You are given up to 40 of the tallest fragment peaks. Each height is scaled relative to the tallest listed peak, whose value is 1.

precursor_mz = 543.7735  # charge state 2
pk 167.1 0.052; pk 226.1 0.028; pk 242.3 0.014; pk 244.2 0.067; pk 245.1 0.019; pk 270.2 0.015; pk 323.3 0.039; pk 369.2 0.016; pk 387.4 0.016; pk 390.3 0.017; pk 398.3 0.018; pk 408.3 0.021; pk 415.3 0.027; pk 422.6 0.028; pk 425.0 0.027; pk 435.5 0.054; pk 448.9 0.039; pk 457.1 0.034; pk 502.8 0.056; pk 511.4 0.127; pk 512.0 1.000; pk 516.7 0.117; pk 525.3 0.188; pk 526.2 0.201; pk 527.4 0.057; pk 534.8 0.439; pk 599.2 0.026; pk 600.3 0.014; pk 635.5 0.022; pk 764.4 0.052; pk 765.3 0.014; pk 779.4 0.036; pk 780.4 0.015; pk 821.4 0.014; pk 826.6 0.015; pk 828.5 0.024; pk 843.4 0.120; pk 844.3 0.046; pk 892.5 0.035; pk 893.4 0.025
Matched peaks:
y(2)	244.2
y(6)	764.4
y(7)	892.5
b(2)	323.3
b(4)	599.2
b(6)	843.4
y(2)-H2O	226.1
a(1)	167.1
parent-H2O++	534.8
y(6) isotope	765.3
b(6) isotope	844.3
y(7) isotope	893.4
ID: [Carbamidomethyl]-HKEM[Oxidation]PFPK 0.55; alternatively H[Carbamidomethyl]KEM[Oxidation]PFPK 0.35
Taxon: Bos taurus
Observed mass: 1085.532 Da

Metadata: Sample: Mus musculus. Sample details: material: bone marrow-derived macrophages; extract: antibody immunoprecipitate, in-gel trypsin/LysC digest. Digestion: trypsin. Recorded on Q Exactive. The fragment scans are low resolution (about ±0.5 m/z).